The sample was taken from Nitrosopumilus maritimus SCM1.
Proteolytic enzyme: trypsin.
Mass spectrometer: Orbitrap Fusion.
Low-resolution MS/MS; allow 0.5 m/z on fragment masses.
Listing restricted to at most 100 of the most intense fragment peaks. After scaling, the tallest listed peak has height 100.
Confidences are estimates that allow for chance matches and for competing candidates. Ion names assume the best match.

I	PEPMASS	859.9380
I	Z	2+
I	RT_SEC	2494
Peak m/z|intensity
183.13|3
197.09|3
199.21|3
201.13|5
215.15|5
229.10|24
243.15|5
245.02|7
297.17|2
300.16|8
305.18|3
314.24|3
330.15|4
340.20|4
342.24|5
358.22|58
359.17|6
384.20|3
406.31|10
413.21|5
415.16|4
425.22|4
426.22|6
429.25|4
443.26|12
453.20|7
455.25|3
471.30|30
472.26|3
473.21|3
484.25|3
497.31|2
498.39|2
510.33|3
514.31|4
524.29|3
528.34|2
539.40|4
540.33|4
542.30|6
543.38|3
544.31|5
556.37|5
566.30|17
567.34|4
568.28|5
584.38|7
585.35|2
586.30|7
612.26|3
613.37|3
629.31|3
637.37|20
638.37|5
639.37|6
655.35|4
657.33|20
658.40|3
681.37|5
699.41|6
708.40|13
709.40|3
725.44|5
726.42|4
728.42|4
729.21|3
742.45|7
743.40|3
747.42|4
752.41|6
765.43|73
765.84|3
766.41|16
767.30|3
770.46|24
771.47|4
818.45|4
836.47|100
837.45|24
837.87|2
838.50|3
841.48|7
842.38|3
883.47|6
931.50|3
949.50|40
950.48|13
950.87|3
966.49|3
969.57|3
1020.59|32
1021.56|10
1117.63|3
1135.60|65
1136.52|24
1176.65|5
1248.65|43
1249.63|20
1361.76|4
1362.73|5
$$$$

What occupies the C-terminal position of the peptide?
Lysine, K.

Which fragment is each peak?
305.18: y3 +GTK | 406.31: y4 +T | 566.30: y5 +C(+57.02) | 637.37: y6 +A | 708.40: y7 +A | 765.43: y8 +G | 836.47: y9 +A | 949.50: y10 +I | 1020.59: y11 +A | 1135.60: y12 +D | 1248.65: y13 +L | 1361.76: y14 +I | 229.10: b2 +LD | 358.22: b3 +E | 471.30: b4 +I | 584.38: b5 +L | 699.41: b6 +D | 770.46: b7 +A | 883.47: b8 +I | 747.42: y8-H2O | 818.45: y9-H2O | 931.50: y10-H2O | 1117.63: y12-H2O | 340.20: b3-H2O | 453.20: b4-H2O | 752.41: b7-H2O | 201.13: a2 | 330.15: a3 | 443.26: a4 | 556.37: a5 | 742.45: a7 | 359.17: b3 13C | 472.26: b4 13C | 567.34: y5 13C | 585.35: b5 13C | 638.37: y6 13C | 709.40: y7 13C | 771.47: b7 13C | 837.45: y9 13C | 950.48: y10 13C | 1021.56: y11 13C | 1136.52: y12 13C | 1249.63: y13 13C

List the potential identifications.
1) LDEILDAIAGAAC(+57.02)TGTK: 99%

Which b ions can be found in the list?
b2, b3, b4, b5, b6, b7 and b8.